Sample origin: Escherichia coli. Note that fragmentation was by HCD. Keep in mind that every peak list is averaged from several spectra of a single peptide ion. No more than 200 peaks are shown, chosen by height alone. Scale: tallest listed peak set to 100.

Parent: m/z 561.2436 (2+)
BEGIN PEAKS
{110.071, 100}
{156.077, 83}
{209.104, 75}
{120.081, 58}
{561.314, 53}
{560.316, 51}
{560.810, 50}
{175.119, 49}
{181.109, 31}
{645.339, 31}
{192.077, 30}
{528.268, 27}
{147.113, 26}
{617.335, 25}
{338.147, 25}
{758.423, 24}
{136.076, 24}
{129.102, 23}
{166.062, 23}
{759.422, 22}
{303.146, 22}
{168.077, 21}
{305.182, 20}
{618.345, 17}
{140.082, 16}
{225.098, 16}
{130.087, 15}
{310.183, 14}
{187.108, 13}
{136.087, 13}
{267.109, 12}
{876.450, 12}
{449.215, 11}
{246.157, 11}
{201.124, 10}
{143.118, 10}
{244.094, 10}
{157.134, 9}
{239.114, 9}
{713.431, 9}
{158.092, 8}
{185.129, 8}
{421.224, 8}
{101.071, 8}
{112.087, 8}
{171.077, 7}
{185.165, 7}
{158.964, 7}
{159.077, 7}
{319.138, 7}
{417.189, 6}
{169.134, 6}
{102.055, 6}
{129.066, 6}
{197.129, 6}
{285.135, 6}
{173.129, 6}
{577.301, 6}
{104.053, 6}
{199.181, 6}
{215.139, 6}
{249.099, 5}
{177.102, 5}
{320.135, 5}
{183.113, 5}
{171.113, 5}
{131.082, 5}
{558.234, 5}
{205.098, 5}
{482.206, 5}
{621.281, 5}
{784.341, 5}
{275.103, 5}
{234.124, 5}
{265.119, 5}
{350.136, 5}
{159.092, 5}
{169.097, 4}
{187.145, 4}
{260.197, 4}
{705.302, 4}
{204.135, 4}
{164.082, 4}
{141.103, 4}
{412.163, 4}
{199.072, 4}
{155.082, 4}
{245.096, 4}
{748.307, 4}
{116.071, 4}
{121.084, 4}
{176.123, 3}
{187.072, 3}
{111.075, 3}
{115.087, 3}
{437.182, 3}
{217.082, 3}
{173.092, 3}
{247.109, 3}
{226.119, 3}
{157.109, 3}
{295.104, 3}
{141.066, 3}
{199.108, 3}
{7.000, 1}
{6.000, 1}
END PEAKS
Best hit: AHEYGFNFH
Certainty: 99%
Molecular formula: C53H64N14O14 | Intensity explained: 34% | Backbone bonds with an ion: 7 of 8 | From protein: Putative acid--amine ligase YgiC (ygiC, P0ADT5) | Protein positions: 16-24 | Protein's organism: Escherichia coli | Order not shown by the fragments: A1-H2
Fragment ions: 156.077: y(1), 303.146: y(2), 417.189: y(3), 621.281: y(5), 784.341: y(6), 209.104: b(2), 338.147: b(3), 558.234: b(5), 705.302: b(6), 285.135: y(2)-H2O, 320.135: b(3)-H2O, 181.109: a(2), 319.138: internal GFN, 350.136: internal EYG, 482.206: internal YGFN, 102.055: Imm-E, 110.071: Imm-H, 120.081: Imm-F, 136.076: Imm-Y, 111.075: Imm-H 13C, 121.084: Imm-F 13C